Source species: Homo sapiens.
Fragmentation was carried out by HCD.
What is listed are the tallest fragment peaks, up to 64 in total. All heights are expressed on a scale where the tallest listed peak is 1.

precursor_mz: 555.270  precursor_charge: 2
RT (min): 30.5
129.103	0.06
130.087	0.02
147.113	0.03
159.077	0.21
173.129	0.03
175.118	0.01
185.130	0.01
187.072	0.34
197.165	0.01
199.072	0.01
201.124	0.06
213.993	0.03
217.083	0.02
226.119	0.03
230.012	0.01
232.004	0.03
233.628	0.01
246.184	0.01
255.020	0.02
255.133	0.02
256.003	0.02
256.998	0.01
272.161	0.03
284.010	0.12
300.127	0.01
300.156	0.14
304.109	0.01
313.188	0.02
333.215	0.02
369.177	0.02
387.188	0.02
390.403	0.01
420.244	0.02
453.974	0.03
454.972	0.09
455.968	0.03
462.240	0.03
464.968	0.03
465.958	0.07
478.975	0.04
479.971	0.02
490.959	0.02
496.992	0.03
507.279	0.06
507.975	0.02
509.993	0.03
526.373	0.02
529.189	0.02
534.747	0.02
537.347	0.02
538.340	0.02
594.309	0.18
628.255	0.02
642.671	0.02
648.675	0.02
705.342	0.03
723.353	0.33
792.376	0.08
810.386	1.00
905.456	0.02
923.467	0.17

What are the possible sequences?
DALSESSSSVK
Assignment confidence: near certain, 99%

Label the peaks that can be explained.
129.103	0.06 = y1-18
130.087	0.02 = y1-17
147.113	0.03 = y1
159.077	0.21 = a2
173.129	0.03 = int LS-28
175.118	0.01 = none
185.130	0.01 = int AL
187.072	0.34 = b2
197.165	0.01 = none
199.072	0.01 = int SE-18
201.124	0.06 = int LS
213.993	0.03 = none
217.083	0.02 = int SE
226.119	0.03 = none
230.012	0.01 = none
232.004	0.03 = none
233.628	0.01 = none
246.184	0.01 = y2
255.020	0.02 = none
255.133	0.02 = none
256.003	0.02 = none
256.998	0.01 = none
272.161	0.03 = a3
284.010	0.12 = none
300.127	0.01 = none
300.156	0.14 = b3
304.109	0.01 = none
313.188	0.02 = none
333.215	0.02 = y3
369.177	0.02 = b4-18
387.188	0.02 = b4
390.403	0.01 = none
420.244	0.02 = y4
453.974	0.03 = none
454.972	0.09 = none
455.968	0.03 = none
462.240	0.03 = y9(2+)
464.968	0.03 = none
465.958	0.07 = none
478.975	0.04 = none
479.971	0.02 = none
490.959	0.02 = none
496.992	0.03 = none
507.279	0.06 = y5
507.975	0.02 = none
509.993	0.03 = none
526.373	0.02 = none
529.189	0.02 = none
534.747	0.02 = none
537.347	0.02 = none
538.340	0.02 = none
594.309	0.18 = y6
628.255	0.02 = none
642.671	0.02 = none
648.675	0.02 = none
705.342	0.03 = y7-18
723.353	0.33 = y7
792.376	0.08 = y8-18
810.386	1.00 = y8
905.456	0.02 = y9-18
923.467	0.17 = y9

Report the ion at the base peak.
That's y8 at m/z 810.386, in other words the last 8 residues (SESSSSVK), charge 1+.

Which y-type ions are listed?
y1, y2, y3, y4, y5, y6, y7, y8 and y9.